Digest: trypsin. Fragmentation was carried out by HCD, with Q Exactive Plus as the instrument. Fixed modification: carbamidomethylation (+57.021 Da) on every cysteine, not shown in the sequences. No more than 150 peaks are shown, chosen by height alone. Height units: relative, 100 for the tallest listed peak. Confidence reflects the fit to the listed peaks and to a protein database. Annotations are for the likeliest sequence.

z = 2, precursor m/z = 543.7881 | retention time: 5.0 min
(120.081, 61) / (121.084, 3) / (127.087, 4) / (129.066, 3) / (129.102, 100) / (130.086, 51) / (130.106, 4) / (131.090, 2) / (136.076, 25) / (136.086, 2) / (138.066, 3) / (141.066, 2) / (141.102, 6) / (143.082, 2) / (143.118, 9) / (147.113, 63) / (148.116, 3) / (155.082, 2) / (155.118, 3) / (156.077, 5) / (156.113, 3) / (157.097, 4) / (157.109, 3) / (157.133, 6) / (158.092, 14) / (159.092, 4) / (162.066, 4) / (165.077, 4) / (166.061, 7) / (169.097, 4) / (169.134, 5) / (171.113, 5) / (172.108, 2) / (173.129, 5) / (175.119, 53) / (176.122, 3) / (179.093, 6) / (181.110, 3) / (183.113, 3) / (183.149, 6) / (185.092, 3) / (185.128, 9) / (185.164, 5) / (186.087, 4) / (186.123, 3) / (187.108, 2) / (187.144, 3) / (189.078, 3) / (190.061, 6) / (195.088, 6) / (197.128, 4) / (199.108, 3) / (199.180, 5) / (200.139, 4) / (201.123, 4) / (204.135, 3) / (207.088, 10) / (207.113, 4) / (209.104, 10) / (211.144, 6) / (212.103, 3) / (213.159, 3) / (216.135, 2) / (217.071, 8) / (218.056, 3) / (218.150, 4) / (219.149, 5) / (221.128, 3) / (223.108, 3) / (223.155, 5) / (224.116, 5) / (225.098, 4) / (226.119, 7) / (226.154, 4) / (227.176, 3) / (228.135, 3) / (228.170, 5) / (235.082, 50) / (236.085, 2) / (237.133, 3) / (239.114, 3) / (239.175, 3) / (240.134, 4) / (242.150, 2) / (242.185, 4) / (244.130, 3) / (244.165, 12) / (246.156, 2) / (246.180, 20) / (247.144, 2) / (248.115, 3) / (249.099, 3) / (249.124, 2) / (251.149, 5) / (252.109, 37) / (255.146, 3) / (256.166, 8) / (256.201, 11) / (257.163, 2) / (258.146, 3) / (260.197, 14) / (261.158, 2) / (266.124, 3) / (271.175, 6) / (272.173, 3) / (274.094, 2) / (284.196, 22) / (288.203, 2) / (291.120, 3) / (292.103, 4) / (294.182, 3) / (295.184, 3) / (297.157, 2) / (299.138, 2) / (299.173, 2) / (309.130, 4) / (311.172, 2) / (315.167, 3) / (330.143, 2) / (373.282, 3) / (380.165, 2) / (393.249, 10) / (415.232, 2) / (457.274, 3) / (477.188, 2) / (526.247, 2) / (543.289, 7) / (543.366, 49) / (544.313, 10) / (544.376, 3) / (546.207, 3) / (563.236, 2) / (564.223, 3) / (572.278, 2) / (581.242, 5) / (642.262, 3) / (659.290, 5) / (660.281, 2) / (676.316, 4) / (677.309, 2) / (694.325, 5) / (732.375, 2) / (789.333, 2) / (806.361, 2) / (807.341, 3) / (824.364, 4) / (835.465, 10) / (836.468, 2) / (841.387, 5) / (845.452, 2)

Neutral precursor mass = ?
With 1.00728 as the proton mass, (m/z − 1.00728) × 2 = 1085.562 Da.

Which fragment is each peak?
147.113 (y1 +K), 246.180 (y2 +V), 393.249 (y3 +F), 835.465 (y8), 252.109 (b2 +NH), 309.130 (b3 +G), 380.165 (b4 +A), 581.242 (b6 +NS), 694.325 (b7 +L), 841.387 (b8 +F), 129.102 (y1-H2O), 130.086 (y1-NH3), 228.170 (y2-H2O), 235.082 (b2-NH3), 292.103 (b3-NH3), 477.188 (b5-NH3), 563.236 (b6-H2O), 676.316 (b7-H2O), 824.364 (b8-NH3), 224.116 (a2), 266.124 (int HGA), 297.157 (int NSL-H2O), 315.167 (int NSL), 330.143 (int GANS), 120.081 (immonium F), 121.084 (immonium F isotope), 130.106 (y1-H2O isotope), 131.090 (y1-NH3 isotope), 148.116 (y1 isotope), 236.085 (b2-NH3 isotope), 836.468 (y8 isotope)

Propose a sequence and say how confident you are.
{"NHGANSLFVK": "99%"}

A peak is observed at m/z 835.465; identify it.
That's y8 at m/z 835.465, in other words the last 8 residues (GANSLFVK), charge 1+.

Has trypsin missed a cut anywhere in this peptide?
No missed sites.